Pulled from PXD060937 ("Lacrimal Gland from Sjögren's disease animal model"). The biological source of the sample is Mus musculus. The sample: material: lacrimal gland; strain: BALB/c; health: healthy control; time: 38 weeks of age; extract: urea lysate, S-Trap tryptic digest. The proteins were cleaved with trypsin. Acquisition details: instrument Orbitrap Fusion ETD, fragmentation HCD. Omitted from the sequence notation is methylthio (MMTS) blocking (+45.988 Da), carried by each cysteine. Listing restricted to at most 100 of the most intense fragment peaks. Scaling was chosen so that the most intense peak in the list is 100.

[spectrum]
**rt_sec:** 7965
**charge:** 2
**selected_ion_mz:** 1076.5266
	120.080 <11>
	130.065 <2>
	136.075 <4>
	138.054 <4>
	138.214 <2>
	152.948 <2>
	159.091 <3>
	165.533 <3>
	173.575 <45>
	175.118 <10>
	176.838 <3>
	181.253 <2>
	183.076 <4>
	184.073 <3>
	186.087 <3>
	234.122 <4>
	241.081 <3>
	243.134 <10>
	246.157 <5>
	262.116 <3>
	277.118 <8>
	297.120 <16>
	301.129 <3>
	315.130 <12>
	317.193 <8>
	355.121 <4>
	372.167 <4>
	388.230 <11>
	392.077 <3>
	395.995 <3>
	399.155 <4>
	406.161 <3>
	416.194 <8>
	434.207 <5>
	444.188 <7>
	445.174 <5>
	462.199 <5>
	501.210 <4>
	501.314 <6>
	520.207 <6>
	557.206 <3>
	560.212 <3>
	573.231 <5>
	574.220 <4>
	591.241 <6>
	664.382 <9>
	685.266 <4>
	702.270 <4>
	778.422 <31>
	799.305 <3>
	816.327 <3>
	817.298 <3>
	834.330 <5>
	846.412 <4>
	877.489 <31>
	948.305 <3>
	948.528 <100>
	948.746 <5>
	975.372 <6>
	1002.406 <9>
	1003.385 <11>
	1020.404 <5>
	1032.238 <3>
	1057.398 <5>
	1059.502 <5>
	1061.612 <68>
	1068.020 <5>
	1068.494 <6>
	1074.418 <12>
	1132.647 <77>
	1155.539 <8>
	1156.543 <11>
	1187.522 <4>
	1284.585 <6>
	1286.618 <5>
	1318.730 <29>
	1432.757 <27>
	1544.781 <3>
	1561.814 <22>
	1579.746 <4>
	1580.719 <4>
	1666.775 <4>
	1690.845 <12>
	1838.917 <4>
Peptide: EANFEENWAIAVNYLAAAR
ID confidence: firm, 99%
Elemental formula: C97H142N26O30
Explained intensity: 71%
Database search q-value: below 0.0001
Neutral mass: 2151.039 Da
Order not fixed by the main ion series: E1-N3, E6-N7
Fragment assignments: 120.080 (imm(F)) | 136.075 (imm(Y)) | 159.091 (imm(W)) | 175.118 (y1) | 183.076 (b2-18) | 186.087 (int(AN)) | 234.122 (int(NF-28)) | 246.157 (y2) | 262.116 (int(NF)) | 277.118 (int(FE)) | 297.120 (b3-18) | 301.129 (int(NW)) | 315.130 (b3) | 317.193 (y3) | 372.167 (int(NWA)) | 388.230 (y4) | 406.161 (int(FEE)) | 434.207 (a4) | 444.188 (b4-18) | 445.174 (b4-17) | 462.199 (b4) | 501.210 (int(ENWA)) | 501.314 (y5) | 520.207 (int(NFEE)) | 573.231 (b5-18) | 574.220 (b5-17) | 591.241 (b5) | 664.382 (y6) | 702.270 (b6-18) | 778.422 (y7) | 817.298 (b7-17) | 834.330 (b7) | 877.489 (y8) | 948.528 (y9) | 1003.385 (b8-17) | 1020.404 (b8) | 1061.612 (y10) | 1068.020 (parent-17(2+)) | 1074.418 (b9-17) | 1132.647 (y11) | 1318.730 (y12) | 1544.781 (y14-17) | 1561.814 (y14) | 1690.845 (y15)